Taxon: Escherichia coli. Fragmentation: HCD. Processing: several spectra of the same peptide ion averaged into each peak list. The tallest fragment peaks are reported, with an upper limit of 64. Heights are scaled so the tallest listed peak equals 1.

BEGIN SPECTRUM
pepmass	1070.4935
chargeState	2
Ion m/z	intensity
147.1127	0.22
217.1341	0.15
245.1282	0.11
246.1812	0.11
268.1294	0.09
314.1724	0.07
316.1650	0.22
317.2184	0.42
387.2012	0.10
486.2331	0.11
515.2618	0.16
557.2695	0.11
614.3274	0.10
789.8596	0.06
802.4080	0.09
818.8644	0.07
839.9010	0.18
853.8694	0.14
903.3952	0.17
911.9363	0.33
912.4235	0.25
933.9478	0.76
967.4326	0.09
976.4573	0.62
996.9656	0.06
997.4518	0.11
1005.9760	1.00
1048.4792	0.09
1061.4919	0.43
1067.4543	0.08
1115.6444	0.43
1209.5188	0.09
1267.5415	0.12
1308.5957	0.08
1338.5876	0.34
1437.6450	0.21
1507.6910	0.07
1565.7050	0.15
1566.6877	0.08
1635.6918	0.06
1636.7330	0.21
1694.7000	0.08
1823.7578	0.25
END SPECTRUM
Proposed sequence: STPFAAQVAAERC[Glutathione]ADAVK
Est. probability: 99%
Lower-ranked matches: -
Mods: glutathionylation on C13 | Formula: C88H142N26O32S2 | Explained intensity: 57% | Backbone bonds with an ion: 10 of 17 | Source protein: Small ribosomal subunit protein uS11 (rpsK, P0A7R9) | Protein's organism: Escherichia coli | Order not shown by the fragments: S1-T2, P3-A5, A10-E11, R12-D15
Identified fragments:
  147.1127 y1
  217.1341 int. PF-CO
  245.1282 int. PF
  246.1812 y2
  268.1294 b3-H2O
  316.1650 int. PFA
  317.2184 y3
  387.2012 int. PFAA
  486.2331 b5-H2O
  515.2618 int. PFAAQ
  557.2695 b6-H2O
  614.3274 int. PFAAQV
  802.4080 b8
  818.8644 y13++
  903.3952 b15-H2O++
  967.4326 y16-H2O++
  976.4573 y16++
  997.4518 b17++
  1061.4919 parent-H2O++
  1067.4543 y7
  1267.5415 y9
  1338.5876 y10
  1437.6450 y11
  1565.7050 y12
  1566.6877 y12 iso1
  1636.7330 y13
  1823.7578 b15